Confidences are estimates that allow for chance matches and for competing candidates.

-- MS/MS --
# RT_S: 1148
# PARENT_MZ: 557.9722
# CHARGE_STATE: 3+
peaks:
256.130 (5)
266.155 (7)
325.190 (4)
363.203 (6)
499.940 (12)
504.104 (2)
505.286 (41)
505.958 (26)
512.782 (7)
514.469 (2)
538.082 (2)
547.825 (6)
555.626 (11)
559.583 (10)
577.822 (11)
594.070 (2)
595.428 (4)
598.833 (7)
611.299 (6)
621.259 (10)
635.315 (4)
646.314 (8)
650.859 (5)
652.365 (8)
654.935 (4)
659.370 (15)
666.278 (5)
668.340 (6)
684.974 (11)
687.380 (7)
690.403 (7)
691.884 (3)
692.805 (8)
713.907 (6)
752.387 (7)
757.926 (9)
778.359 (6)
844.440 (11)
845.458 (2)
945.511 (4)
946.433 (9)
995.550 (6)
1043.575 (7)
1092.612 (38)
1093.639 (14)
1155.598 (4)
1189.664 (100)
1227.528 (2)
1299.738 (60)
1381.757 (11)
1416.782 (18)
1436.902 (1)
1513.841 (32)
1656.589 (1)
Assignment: SAPVQPPPAHSLLETK
Confidence: 99%
Mods: none
Chemical formula: C75H122N20O23
Calculated mass: 1670.8992 Da
Precursor error: -2.6 ppm
Bond coverage: 8 of 15
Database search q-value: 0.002
Observed mass: 1670.895 Da
Order taken from the database: S1-A2, P8-A9, S11-K16
What each peak is: 256.130 b3; 325.190 int PVQ; 363.203 int PPPA; 505.286 y14+++; 650.859 y12-NH3++; 659.370 y12++; 690.403 y6; 845.458 b9; 995.550 y9; 1092.612 y10; 1189.664 y11; 1416.782 y13; 1513.841 y14

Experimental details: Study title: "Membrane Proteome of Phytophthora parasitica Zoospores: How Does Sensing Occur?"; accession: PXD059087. Sample species: Phytophthora nicotianae. Protease: trypsin. The data come from timsTOF Pro.